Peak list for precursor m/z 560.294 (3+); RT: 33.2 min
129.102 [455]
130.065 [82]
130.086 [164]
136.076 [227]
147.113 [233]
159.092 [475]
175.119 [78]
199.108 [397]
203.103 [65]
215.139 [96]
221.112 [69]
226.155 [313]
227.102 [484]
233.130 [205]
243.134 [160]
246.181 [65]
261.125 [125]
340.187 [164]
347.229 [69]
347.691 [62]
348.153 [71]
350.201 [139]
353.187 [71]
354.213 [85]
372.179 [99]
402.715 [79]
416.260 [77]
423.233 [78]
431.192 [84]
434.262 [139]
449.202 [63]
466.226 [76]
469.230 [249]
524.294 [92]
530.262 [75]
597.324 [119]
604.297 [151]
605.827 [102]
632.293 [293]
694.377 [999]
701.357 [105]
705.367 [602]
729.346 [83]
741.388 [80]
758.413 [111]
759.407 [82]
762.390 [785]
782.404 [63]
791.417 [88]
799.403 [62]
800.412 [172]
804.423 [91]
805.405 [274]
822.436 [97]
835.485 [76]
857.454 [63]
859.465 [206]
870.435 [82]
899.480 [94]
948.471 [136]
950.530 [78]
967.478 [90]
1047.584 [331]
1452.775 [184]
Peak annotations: 147.113 [y1] | 246.181 [y2] | 347.229 [y3] | 434.262 [y4] | 597.324 [y5] | 694.377 [y6] | 347.691 [y6++] | 822.436 [y7] | 950.530 [y8] | 1047.584 [y9] | 524.294 [y9++] | 605.827 [y10++] | 1452.775 [y12] | 791.417 [y13++] | 227.102 [b2] | 340.187 [b3] | 469.230 [b4] | 632.293 [b5] | 729.346 [b6] | 129.102 [y1-H2O] | 130.086 [y1-NH3] | 804.423 [y7-H2O] | 805.405 [y7-NH3] | 402.715 [y7-H2O++] | 782.404 [y13-H2O++] | 199.108 [a2] | 604.297 [a5] | 215.139 [internal EL-CO] | 226.155 [internal PK] | 233.130 [internal YP-CO] | 243.134 [internal EL] | 261.125 [internal YP] | 348.153 [internal PYS] | 354.213 [internal PKQ] | 372.179 [internal ELE] | 449.202 [internal PYST] | 136.076 [immonium Y]
Best candidate: PELEYPKQPYSTVK
P(correct): 99%
Also possible: none in contention
Formula: C78H119N17O24; Bond coverage: 13 of 13; From protein: Flavin-nucleotide-binding protein (SMACR_03861, A0A8S8ZK57); Position in protein: 2-15; Taxon: Sordaria macrospora; Order not fixed by the main ion series: none

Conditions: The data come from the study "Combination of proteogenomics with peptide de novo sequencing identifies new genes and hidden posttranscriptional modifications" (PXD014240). The sample was sourced from Sordaria macrospora. Experimental condition: strain: R19027 (wild type); genotype: wild type; genome: PRJNA391581; material: mycelium; time: 7 days; medium: BMM liquid medium; method: trypsin digestion, pH 8. The enzyme used for digestion was trypsin.